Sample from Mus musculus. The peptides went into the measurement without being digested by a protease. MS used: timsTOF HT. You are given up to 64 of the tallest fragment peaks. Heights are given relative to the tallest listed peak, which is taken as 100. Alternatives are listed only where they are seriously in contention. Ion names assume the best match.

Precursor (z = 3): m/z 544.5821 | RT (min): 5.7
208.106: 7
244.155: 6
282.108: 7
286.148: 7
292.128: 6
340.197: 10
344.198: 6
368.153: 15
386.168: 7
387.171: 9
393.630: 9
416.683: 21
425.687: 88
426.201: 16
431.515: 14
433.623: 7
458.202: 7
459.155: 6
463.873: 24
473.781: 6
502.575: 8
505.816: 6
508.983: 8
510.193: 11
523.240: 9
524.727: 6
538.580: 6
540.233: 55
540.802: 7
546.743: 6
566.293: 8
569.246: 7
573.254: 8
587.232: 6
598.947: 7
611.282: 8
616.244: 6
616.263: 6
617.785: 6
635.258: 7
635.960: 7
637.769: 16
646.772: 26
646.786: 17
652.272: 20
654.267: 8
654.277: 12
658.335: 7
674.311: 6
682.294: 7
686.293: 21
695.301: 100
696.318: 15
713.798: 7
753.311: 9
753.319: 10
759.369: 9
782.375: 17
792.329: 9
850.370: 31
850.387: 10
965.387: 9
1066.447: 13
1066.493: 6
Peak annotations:
386.168: y3
652.272: y5
753.319: y6
850.370: y7
425.687: y7 2+
965.387: y8
1066.447: y9
646.772: y11 2+
431.515: y11 3+
695.301: y12 2+
340.197: b3
566.293: b5
782.375: b7
674.311: b12 2+
368.153: y3-H2O
416.683: y7-H2O 2+
524.727: y9-H2O 2+
637.769: y11-H2O 2+
686.293: y12-H2O 2+
546.743: b10-NH3 2+
538.580: precursor-H2O 3+
540.233: int. PPETD
Likeliest peptide: KNPPETDPTEHTEH - 99%
Elemental formula: C68H102N20O27
Theoretical neutral mass: 1630.7223 Da
Precursor mass error: +1.3 ppm
Explained intensity: 59%
Bonds covered: 9 of 13
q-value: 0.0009
Protein's organism: Mus musculus
Precursor neutral mass: 1630.724 Da